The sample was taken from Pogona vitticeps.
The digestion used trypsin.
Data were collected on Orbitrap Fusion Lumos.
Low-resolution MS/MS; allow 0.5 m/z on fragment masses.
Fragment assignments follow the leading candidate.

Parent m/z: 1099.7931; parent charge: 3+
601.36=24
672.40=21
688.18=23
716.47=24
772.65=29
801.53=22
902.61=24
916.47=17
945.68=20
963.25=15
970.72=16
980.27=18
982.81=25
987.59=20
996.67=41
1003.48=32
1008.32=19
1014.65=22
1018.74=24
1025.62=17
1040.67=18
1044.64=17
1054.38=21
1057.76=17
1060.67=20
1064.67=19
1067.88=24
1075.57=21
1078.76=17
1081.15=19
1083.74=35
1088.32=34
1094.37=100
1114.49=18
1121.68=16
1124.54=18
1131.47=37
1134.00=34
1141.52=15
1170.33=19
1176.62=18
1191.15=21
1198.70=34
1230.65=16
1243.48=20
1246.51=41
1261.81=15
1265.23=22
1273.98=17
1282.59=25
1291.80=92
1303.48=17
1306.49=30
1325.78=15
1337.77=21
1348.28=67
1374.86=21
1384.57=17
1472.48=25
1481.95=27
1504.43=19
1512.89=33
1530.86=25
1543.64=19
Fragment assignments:
601.36: y5
672.40: y6 +A
801.53: y7 +E
916.47: y8 +D
1003.48: y9 +S
1131.47: y10 +Q
1246.51: y11 +D
1543.64: y13 +C[Carbamidomethyl]H
772.65: y13^2+
996.67: y17^2+
1054.38: y18^2+ +D
1134.00: y19^2+ +C[Carbamidomethyl]
1198.70: y20^2+ +E
1291.80: y21^2+ +W
1348.28: y22^2+ +L
1512.89: y25^2+ +SNK
716.47: b6
902.61: b7 +W
1306.49: b10 +EC[Carbamidomethyl]D
1083.74: b17^2+
1114.49: y10-NH3
What it could be: {"C[Carbamidomethyl]LSNKLWEC[Carbamidomethyl]DGEFDC[Carbamidomethyl]HDQSDEAPKNSR": "high, 99%"}
Chemical formula: C134H201N41O51S3
Mass error: +0.5 ppm
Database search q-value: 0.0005
Protein: Prolow-density lipoprotein receptor-related protein 1 isoform X1 (LRP1, A0A6J0SDP0)
Organism: Pogona vitticeps
Measured neutral mass: 3296.357 Da
Order not shown by the fragments: C1-L2, S3-K5, G11-D14, C15-H16, P23-R27